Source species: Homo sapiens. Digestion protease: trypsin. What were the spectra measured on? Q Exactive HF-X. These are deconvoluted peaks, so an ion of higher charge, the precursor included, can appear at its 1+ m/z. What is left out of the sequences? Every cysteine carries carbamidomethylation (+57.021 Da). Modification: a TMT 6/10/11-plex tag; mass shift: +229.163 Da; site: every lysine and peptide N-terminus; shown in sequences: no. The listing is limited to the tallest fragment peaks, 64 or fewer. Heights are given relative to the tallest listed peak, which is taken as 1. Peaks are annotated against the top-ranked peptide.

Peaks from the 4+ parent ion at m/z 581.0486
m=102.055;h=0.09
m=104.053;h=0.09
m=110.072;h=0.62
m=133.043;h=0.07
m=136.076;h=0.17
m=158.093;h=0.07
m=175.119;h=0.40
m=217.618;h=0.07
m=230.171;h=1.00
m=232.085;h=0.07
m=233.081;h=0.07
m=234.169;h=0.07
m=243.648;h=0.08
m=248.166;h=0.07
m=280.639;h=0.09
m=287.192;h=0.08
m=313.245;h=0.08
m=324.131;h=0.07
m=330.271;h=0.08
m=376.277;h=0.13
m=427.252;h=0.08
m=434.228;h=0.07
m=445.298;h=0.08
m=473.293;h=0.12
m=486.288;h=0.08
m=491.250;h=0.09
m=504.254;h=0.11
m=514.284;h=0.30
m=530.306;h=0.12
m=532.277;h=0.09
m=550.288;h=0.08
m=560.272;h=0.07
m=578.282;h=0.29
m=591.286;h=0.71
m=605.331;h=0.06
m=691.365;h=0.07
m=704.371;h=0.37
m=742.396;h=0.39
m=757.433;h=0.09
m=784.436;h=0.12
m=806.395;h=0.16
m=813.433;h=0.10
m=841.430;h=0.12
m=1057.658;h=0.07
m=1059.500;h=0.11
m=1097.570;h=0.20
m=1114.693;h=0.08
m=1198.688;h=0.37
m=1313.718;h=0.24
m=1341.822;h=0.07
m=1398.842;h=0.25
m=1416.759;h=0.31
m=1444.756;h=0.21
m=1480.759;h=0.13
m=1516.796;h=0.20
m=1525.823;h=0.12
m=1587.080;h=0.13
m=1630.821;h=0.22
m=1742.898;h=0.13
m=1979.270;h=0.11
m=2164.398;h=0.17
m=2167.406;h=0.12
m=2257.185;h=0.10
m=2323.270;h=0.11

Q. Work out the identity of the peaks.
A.
104.05: M immonium
110.07: H immonium
158.09: y1-NH3
175.12: y1
230.17: cleaved tag
287.19: b1
427.25: b3-CH4SO
434.23: b2
445.30: int. DK-CO
473.29: int. DK
491.25: b3
504.25: y4
514.28: b4-CH4SO
550.29: a4
560.27: b4-H2O
578.28: b4
591.29: y5
691.37: b5
704.37: y6
742.40: b6-CH4SO
806.40: b6
813.43: b7-CH4SO
841.43: y7
1059.50: b9-CH4SO
1198.69: y8
1313.72: y9
1416.76: b10-CH4SO
1444.76: y10
1480.76: b10
1630.82: y12

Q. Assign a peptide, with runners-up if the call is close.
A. GM(ox)GSLDAMDKHLSSQNR
Confidence: almost certain, 99%

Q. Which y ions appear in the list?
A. y1, y4, y5, y6, y7, y8, y9, y10 and y12.